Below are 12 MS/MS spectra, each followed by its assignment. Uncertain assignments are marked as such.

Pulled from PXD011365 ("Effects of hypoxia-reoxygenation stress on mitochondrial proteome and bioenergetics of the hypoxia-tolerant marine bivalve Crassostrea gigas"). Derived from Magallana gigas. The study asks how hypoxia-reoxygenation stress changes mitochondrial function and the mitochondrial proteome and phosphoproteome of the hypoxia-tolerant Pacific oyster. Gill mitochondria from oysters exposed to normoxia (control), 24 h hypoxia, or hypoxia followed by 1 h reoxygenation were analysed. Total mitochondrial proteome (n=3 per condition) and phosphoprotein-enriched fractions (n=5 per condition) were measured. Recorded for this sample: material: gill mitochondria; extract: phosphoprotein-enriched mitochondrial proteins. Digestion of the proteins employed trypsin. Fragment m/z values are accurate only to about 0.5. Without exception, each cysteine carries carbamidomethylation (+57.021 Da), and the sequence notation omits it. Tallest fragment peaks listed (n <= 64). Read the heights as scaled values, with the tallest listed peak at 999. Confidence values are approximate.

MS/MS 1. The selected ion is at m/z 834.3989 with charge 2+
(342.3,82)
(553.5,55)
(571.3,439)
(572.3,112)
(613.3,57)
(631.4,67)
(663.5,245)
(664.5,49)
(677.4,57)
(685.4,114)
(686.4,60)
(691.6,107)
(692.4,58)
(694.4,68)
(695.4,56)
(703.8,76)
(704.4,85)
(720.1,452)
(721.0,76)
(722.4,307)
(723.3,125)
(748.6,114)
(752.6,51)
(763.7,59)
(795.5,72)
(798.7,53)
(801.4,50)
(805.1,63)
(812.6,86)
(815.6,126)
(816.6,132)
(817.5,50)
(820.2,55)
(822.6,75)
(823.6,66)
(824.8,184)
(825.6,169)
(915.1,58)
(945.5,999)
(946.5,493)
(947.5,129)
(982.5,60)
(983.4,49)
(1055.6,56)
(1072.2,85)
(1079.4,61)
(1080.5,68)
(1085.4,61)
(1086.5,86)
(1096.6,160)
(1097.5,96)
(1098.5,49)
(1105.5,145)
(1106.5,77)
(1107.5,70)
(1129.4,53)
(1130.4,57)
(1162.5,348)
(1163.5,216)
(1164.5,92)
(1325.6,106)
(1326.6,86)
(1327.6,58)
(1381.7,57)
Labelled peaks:
342.3 b3
571.3 y5
572.3 y5 M+1
663.5 y11++
685.4 y6
686.4 y6 M+1
694.4 a6
704.4 b6-H2O
720.1 y12++
722.4 b6
723.3 b6 M+1
801.4 b7-H2O
824.8 p-H2O++
945.5 y8
946.5 y8 M+1
982.5 b8
1079.4 b9-NH3
1096.6 b9
1097.5 b9 M+1
1105.5 y9
1106.5 y9 M+1
1162.5 y10
1163.5 y10 M+1
1325.6 y11
1326.6 y11 M+1
Rank 1: VEIYGCPYNPEVAR at M+1 99%
Theoretical neutral mass: 1665.7821 Da

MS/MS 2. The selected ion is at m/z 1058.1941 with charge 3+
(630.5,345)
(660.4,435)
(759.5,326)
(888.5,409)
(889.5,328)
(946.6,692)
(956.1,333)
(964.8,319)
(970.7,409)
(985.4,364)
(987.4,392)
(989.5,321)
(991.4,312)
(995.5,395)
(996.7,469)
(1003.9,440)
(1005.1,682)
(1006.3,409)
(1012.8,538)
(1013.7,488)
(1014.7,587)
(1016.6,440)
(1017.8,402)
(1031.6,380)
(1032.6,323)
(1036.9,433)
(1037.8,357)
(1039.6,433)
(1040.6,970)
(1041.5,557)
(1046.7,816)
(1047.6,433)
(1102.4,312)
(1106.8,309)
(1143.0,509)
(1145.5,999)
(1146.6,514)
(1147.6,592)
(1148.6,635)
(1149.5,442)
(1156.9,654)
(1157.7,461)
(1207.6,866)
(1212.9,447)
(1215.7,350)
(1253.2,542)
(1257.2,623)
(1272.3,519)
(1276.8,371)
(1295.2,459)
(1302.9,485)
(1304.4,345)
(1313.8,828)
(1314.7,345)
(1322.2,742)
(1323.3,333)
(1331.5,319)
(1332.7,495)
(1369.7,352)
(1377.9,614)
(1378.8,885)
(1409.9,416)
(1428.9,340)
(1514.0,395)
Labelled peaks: -
Rank 1: unassigned

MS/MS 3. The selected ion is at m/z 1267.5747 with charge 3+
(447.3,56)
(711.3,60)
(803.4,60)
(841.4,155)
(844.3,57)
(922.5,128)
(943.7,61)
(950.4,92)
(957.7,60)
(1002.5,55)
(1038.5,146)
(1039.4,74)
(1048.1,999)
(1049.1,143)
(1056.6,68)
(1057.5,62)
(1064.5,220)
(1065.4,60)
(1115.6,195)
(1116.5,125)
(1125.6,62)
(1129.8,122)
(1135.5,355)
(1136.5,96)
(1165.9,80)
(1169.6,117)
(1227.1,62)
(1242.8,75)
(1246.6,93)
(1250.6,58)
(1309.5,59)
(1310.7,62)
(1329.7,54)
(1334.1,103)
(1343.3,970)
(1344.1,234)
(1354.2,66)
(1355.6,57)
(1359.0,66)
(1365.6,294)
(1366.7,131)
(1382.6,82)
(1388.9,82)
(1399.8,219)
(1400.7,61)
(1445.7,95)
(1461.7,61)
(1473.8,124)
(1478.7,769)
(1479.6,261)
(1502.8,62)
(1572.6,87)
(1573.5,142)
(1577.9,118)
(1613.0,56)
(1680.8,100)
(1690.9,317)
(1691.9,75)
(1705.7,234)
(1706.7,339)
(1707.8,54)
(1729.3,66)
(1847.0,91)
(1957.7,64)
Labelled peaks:
711.3 y13++
803.4 y7
841.4 y15++
950.4 b16++
1002.5 b8
1048.1 y19++
1115.6 b9
1116.5 b9 M+1
1129.8 y20++
1242.8 y22-H2O++
1343.3 y24++
1473.8 y26++
1573.5 b27++
1705.7 b14
Rank 1: VLGFCDYFLPSDQYPPGYPYDSDDAN[Deamidated]FPLTGLR 60% / VLGFCDYFLPSDQYPPGYPYDSDDANFPLTGLR at M+1 10% / VLGFCDYFLPSDQ[Deamidated]YPPGYPYDSDDANFPLTGLR 10% / something else 20%
Protein match: Sodium/potassium-transporting ATPase subunit alpha (CGI_10005591, K1R0L4) | Residues: 578-610

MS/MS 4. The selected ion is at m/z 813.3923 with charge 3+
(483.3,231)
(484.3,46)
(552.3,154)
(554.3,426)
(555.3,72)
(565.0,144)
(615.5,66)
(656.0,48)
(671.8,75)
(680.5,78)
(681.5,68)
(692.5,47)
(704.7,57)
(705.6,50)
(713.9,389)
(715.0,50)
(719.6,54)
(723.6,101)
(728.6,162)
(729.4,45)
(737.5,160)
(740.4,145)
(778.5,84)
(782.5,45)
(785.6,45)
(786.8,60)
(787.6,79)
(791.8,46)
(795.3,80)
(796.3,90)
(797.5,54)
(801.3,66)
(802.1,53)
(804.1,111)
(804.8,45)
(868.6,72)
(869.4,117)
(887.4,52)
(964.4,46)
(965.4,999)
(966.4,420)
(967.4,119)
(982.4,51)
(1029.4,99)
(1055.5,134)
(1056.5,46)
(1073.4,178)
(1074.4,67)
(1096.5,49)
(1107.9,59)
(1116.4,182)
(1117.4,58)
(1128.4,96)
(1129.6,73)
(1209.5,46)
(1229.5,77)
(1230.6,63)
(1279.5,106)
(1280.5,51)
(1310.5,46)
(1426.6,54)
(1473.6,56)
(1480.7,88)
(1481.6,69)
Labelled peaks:
483.3 b8++ or y9++
565.0 y10++ or y5
615.5 y11++
656.0 b11++
671.8 y12++
737.5 y13++ or b12++
965.4 y9 or b8
1096.5 b9
1128.4 y10
1129.6 y10 M+1
1209.5 b10
1229.5 y11
1230.6 y11 M+1
1310.5 b11
Rank 1: YKDTLACLMITYPSTN[Deamidated]GVFDK 95%
Theoretical neutral mass: 2437.1545 Da

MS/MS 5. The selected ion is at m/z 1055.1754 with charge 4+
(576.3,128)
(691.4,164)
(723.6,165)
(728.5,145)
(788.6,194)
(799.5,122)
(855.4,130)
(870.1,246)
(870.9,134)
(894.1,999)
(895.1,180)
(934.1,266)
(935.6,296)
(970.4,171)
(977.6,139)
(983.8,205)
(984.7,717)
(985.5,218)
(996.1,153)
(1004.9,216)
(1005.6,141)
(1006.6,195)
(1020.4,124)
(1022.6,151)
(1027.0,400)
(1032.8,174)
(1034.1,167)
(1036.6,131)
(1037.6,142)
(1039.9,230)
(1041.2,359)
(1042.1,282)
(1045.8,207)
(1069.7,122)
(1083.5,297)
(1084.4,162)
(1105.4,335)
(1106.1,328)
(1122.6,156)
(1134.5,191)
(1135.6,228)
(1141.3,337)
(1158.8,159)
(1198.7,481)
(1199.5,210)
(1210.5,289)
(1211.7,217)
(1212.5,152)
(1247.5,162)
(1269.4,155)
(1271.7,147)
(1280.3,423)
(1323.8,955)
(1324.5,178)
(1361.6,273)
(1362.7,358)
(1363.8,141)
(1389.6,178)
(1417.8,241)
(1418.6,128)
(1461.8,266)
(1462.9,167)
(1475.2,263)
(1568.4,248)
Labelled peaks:
788.6 y13++
855.4 b7
870.1 y14++
934.1 y15++
970.4 b8
984.7 y16++
996.1 b18-H2O++
1004.9 b18++
1027.0 y26+++
1041.2 y17++
1069.7 b19++
1083.5 b9 or y28+++
1105.4 y18++
1141.3 y19++
1198.7 y20++
1269.4 b11
1280.3 y21++
1323.8 y22++
1389.6 y23++
1417.8 y24++
1475.2 y25++
1568.4 y27++
Rank 1: EHESEENDIGEN[Deamidated]GMSYDAELTQYENAEDMARPEEER 70% / something else 30%

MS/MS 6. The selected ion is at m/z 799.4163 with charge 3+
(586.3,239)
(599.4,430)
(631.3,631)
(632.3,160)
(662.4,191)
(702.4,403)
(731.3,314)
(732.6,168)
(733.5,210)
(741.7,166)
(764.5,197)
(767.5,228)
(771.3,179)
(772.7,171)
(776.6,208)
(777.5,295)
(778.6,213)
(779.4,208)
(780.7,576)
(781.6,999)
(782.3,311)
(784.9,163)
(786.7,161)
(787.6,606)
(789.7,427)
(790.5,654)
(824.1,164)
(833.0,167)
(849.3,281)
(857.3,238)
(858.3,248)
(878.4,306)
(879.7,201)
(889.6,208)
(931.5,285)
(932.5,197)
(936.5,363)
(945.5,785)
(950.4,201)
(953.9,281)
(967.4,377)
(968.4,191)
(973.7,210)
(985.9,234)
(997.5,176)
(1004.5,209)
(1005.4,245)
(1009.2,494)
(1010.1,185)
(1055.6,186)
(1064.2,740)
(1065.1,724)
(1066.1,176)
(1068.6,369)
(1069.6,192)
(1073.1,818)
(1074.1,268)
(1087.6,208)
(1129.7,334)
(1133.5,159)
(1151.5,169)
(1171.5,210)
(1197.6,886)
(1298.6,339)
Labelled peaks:
731.3 y6
776.6 b13++
833.0 b14++
858.3 y14++
889.6 b15++
931.5 y8
932.5 y8 M+1
953.9 b16++
973.7 y16++
1004.5 b17++
1009.2 y17++
1068.6 y9
1069.6 y9 M+1
1073.1 y18++
1129.7 y19++
Rank 1: HLQATEDYLQQHSLLETQLK at M+1 99%
Theoretical neutral mass: 2394.2179 Da

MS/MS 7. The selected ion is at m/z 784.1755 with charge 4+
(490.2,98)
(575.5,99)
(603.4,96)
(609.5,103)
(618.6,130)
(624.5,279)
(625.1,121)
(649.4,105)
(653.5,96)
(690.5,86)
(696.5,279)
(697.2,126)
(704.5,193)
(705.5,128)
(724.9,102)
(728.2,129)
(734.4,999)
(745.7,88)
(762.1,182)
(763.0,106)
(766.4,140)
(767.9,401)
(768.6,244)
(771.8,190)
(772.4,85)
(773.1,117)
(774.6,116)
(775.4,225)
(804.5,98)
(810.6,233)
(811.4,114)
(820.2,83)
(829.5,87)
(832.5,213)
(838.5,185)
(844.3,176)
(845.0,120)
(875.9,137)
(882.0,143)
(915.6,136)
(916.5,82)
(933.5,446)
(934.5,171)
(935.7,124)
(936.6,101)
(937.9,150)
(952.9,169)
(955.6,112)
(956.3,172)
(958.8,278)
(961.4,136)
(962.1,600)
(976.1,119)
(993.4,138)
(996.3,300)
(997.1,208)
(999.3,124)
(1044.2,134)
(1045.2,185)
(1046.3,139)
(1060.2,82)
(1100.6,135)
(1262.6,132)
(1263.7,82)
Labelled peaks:
490.2 y4
603.4 y5
649.4 b6
696.5 b12++ or b18+++
704.5 y6
734.4 b19+++
767.9 b20+++
832.5 y7
915.6 y8-H2O or b24+++
933.5 y8
934.5 y8 M+1
996.3 b26+++
1044.2 b18++
1100.6 b19++
1262.6 y11
1263.7 y11 M+1
Rank 1: HLAVLDKQEDEIKHTISEITQTITELK at M+1 98%
Theoretical neutral mass: 3131.6714 Da

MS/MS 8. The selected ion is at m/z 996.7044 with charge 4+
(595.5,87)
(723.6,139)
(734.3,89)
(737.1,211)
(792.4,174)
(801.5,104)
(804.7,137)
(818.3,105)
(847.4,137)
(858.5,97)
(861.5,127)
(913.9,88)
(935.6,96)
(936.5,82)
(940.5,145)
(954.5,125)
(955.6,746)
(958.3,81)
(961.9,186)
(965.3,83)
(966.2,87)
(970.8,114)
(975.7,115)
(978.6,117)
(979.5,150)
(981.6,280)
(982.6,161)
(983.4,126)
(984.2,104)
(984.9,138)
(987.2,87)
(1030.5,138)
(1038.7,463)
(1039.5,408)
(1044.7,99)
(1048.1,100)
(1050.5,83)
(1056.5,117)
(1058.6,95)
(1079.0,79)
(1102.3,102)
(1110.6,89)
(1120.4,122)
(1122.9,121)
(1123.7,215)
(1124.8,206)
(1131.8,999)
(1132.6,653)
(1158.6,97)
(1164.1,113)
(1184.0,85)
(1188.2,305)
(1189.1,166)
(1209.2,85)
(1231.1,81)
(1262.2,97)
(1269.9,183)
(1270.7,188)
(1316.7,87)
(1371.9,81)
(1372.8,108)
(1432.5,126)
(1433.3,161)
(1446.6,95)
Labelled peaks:
595.5 y10++
737.1 y13++
818.3 b6
955.6 y24+++
981.6 y17++
1038.7 y18++
1102.3 b10-H2O
1120.4 b10
1131.8 y19++
1188.2 y20++
1269.9 y21++
1270.7 y11-H2O
1432.5 y24++
Rank 1: FQYSEYGGSTPDLYIWNDMNEPSVFNGPEITFHK at M+1 85% / something else 15%
Theoretical neutral mass: 3981.7832 Da

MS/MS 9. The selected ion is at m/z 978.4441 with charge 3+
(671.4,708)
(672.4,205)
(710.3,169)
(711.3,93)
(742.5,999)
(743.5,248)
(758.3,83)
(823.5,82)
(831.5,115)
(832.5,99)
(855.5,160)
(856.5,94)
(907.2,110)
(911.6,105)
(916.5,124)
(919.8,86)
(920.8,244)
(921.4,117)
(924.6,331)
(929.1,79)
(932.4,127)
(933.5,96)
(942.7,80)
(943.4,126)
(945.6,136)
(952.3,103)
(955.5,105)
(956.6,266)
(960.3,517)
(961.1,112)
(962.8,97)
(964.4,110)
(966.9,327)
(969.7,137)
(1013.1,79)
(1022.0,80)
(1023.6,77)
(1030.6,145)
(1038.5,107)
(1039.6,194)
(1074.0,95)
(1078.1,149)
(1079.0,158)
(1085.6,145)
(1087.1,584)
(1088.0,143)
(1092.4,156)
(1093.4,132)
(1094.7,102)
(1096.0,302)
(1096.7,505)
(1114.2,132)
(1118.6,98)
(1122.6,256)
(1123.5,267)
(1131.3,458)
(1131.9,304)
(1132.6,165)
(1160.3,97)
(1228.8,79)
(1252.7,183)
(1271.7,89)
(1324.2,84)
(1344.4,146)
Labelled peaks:
671.4 y6
672.4 y6 M+1
742.5 y7
743.5 y7 M+1
831.5 b14++
855.5 y8
856.5 y8 M+1
921.4 y16++
924.6 b15++
956.6 y9
1030.6 b17-H2O++
1039.6 b17++
1085.6 y10
1087.1 b18-H2O++
1092.4 b9
1093.4 b9 M+1
1096.0 b18++
1122.6 b19-H2O++
1131.3 b19++
1271.7 y11
1344.4 b23++
Rank 1: SSNECHVYDPQTNEWETIAPLNTAR at M+1 85% / something else 15%
Theoretical neutral mass: 2931.3093 Da

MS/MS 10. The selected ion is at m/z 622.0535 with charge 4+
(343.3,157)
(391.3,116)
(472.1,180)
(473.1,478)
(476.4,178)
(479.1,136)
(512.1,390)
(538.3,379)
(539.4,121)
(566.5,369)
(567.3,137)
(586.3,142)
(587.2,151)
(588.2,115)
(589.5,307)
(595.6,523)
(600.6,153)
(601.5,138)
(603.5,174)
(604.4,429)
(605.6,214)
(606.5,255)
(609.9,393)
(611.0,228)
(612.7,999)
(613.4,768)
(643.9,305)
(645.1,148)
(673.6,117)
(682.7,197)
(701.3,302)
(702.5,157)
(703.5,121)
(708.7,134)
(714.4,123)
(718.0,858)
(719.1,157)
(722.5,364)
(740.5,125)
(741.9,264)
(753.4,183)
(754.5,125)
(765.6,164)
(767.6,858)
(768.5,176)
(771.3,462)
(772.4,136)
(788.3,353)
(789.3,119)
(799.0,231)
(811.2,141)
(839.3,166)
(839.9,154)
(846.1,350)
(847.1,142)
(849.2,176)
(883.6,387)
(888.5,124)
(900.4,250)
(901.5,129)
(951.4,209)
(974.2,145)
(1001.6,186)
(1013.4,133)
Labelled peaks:
391.3 y3
476.4 y7++
512.1 b14+++
538.3 y4
539.4 y4 M+1
566.5 b15+++
595.6 b16+++
682.7 b12++
701.3 y5
702.5 y5 M+1
718.0 b13++
767.6 b14++
788.3 y6
789.3 y6 M+1
849.2 b15++
951.4 y7
974.2 b17++
Rank 1: VTHHLQYPANTTAVYSYFESR at M+1 90% / VTHHLQYPAN[Deamidated]TTAVYSYFESR 5%
Theoretical neutral mass: 2483.1870 Da

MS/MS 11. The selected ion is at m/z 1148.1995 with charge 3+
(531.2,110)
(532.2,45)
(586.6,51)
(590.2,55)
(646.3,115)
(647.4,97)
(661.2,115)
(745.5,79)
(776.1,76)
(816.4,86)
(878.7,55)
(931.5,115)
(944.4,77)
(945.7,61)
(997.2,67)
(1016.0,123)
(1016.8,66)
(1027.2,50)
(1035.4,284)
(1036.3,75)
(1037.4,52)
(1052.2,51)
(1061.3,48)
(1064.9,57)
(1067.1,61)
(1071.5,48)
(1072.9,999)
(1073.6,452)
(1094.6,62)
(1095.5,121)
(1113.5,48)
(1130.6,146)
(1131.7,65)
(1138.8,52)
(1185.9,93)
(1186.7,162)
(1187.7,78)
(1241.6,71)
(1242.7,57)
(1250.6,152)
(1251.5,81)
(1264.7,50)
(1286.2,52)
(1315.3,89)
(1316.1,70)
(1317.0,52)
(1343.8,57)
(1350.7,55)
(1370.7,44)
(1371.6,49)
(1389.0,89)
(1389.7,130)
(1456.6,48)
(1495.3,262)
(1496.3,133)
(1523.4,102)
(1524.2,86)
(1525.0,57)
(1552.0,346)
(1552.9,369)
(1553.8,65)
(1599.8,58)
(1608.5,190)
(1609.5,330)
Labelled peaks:
531.2 y5
532.2 y5 M+1
646.3 y6
745.5 y7
816.4 y8
931.5 y9
944.4 y16++
1016.0 y27+++
1052.2 y18++
1071.5 b10
1072.9 y29+++
1094.6 y10
1185.9 y21++
1250.6 y22++
1315.3 y23++
1370.7 y12
1389.0 y24++
1389.7 b25-H2O++
1523.4 y27++
1552.0 y28++
1608.5 y29++
Rank 1: LIIGGPDFEEGPNSQMKEEEFYDAVDAGLDR at M+1 65% / LIIGGPDFEEGPN[Deamidated]SQMKEEEFYDAVDAGLDR 25% / LIIGGPDFEEGPNSQ[Deamidated]MKEEEFYDAVDAGLDR 5%

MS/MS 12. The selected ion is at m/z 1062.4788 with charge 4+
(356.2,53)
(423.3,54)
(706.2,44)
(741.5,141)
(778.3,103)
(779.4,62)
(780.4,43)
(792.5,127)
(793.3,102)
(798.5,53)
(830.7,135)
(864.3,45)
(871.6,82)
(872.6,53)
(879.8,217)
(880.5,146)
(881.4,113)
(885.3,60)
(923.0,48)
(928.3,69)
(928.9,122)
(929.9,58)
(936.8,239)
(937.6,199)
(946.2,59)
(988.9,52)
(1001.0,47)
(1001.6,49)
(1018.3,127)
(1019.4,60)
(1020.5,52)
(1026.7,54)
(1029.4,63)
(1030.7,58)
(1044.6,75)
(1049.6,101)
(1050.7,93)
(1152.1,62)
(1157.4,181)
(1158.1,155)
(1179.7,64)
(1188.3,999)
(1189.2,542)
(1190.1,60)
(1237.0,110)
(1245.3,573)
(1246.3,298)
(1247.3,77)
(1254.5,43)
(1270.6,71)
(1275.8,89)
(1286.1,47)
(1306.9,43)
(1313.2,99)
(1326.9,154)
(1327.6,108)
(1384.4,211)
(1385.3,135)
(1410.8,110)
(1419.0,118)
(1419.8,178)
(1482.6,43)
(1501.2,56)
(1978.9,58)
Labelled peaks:
423.3 b4
741.5 b13++
778.3 b7
779.4 b7 M+1
792.5 y22+++
798.5 b14++
830.7 y23+++
879.8 b15++
923.0 y25+++
936.8 b16++
1001.0 y27+++
1001.6 y10-NH3
1018.3 y19++ or y10
1157.4 y31+++
1188.3 y22++
1245.3 y23++
1275.8 y34+++
1326.9 y24++
1419.0 y26++
1501.2 y27++
Rank 1: GHVEPEEPQEDYANYNPDQNEEESSVNKN[Deamidated]GLSIADSLK 50% / something else 50%